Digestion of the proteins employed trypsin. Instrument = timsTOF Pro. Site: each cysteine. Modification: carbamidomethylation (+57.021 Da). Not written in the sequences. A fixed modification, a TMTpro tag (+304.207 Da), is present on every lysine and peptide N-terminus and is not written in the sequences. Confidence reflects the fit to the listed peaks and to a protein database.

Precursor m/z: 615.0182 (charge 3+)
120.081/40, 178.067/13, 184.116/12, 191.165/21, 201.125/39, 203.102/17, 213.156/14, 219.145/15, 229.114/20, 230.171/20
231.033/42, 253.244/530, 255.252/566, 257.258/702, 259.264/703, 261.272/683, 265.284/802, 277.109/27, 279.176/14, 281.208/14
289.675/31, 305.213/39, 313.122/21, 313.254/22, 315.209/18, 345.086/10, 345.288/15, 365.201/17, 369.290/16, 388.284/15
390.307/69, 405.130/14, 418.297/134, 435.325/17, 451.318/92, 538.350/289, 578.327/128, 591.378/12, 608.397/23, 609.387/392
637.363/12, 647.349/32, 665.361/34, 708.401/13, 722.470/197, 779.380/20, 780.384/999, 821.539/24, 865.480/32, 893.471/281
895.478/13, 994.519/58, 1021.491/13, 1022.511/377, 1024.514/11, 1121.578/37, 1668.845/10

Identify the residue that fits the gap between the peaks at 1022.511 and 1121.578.
Spacing 99.067 -> valine (V), residue mass 99.068.

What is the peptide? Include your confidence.
ICSDLEVLASK (confidence 99%)

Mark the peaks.
305.21 -> tag ion; 418.30 -> b1; 451.32 -> y1; 538.35 -> y2; 578.33 -> b2; 591.38 -> y3-H2O; 609.39 -> y3; 637.36 -> a3; 647.35 -> b3-H2O; 665.36 -> b3; 722.47 -> y4; 780.38 -> b4; 821.54 -> y5; 865.48 -> a5; 893.47 -> b5; 994.52 -> a6; 1022.51 -> b6; 1121.58 -> b7

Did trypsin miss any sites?
The peptide contains none.

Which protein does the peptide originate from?
Propionyl-CoA carboxylase beta chain, mitochondrial (Pccb, A0A8C2LTG5), residues 515 to 525; number of other genes with the same peptide: 1.

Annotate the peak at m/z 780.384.
m/z 780.384: b4, the first 4 residues (ICSD), charge 1+.